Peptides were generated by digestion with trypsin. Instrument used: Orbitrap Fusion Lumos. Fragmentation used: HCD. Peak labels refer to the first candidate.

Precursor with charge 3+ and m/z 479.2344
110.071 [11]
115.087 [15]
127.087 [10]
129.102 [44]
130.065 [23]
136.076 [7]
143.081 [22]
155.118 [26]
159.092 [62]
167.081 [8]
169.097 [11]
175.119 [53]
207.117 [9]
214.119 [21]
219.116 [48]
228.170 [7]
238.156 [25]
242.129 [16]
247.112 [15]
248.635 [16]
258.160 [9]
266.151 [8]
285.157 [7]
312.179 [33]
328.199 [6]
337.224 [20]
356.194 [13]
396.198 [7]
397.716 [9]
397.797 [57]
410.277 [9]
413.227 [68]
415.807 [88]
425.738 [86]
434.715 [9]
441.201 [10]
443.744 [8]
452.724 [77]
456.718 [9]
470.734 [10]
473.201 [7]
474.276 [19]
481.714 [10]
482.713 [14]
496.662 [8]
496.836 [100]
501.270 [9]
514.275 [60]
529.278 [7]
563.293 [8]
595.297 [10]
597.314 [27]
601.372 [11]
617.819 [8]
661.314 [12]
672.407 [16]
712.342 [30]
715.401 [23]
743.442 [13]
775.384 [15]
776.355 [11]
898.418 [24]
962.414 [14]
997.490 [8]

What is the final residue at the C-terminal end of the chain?
R = arginine.

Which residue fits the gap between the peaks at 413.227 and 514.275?
The gap is 101.048, which matches threonine (T), residue mass 101.048.

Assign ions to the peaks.
110.071 -> imm H; 159.092 -> imm W; 175.119 -> y1; 207.117 -> y3++; 219.116 -> a2; 247.112 -> b2; 248.635 -> y4-H2O++; 312.179 -> y2; 396.198 -> y3-NH3; 410.277 -> b4-CH4SO; 413.227 -> y3; 473.201 -> y7-NH3++; 474.276 -> b4; 481.714 -> y7++; 514.275 -> y4; 529.278 -> int(KVWD); 563.293 -> y9-CH4SO++; 595.297 -> y9++; 597.314 -> y5-CH4SO; 661.314 -> y5; 712.342 -> y6-CH4SO; 775.384 -> b6; 898.418 -> y7-CH4SO; 962.414 -> y7; 997.490 -> y8-CH4SO

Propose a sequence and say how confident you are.
#1 M[+15.9949]VKVWDM[+15.9949]TTHR - secure

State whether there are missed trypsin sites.
1 skipped, after K3.

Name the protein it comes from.
GATOR2 complex protein WDR24 (WDR24, Q96S15), residues 231 to 241.

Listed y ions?
y1, y2, y3, y4, y5, y7 and y9.

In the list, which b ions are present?
b2, b4 and b6.